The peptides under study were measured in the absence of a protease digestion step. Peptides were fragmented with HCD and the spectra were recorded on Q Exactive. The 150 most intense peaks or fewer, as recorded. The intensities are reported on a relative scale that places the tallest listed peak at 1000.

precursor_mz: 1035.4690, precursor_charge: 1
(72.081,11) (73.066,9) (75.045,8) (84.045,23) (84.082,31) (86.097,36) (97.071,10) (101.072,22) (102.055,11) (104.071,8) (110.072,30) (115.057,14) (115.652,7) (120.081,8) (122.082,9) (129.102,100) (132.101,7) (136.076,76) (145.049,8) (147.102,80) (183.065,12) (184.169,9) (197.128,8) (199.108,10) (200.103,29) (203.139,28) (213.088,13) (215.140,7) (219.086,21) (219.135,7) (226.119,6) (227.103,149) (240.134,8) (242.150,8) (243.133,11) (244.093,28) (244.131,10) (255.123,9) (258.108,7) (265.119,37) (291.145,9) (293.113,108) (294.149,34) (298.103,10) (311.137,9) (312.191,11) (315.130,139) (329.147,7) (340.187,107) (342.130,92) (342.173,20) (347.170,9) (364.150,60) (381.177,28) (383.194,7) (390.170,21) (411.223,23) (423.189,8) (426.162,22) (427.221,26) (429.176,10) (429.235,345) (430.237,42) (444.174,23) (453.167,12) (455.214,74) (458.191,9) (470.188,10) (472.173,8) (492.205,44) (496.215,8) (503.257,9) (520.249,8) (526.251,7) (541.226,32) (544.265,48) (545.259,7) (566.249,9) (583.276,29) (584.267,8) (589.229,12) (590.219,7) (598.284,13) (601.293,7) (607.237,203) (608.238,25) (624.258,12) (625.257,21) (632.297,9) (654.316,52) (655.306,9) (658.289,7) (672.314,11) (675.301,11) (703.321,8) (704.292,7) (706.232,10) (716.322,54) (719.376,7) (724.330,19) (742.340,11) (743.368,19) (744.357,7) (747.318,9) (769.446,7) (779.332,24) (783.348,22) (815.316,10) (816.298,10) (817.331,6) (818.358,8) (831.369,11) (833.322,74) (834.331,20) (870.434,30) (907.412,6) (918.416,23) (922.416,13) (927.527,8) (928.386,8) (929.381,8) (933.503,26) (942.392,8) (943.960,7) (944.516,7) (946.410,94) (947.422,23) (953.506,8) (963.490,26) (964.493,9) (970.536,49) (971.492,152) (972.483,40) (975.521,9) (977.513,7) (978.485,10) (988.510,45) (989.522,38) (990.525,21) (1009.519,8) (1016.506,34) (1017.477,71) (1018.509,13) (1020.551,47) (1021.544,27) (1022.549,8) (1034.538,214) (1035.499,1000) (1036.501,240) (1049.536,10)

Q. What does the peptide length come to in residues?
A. The peptide has 9 residues.

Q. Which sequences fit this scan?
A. YEAQDPEIA (99%)

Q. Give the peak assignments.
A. immonium E-H2O 84.045, immonium L/I 86.097, immonium Q 101.072, immonium E 102.055, immonium Y 136.076, y2 203.139, a2 265.119, b2 293.113, int(EAQ-H2O) 311.137, int(AQD) 315.130, int(EAQ) 329.147, int(PEI) 340.187, int(DPE) 342.130, b3 364.150, y4-H2O 411.223, y4 429.235, y4 iso1 430.237, int(EAQD) 444.174, int(DPEI) 455.214, int(QDPE) 470.188, b4 492.205, y5-H2O 526.251, y5 544.265, b5-H2O 589.229, b5-NH3 590.219, b5 607.237, b5 iso1 608.238, y6-H2O 654.316, y6-NH3 655.306, y6 672.314, b6 704.292, y7 743.368, b7-H2O 815.316, b7-NH3 816.298, b7 833.322, b7 iso1 834.331, a8 918.416, b8-H2O 928.386, b8-NH3 929.381, b8 946.410, b8 iso1 947.422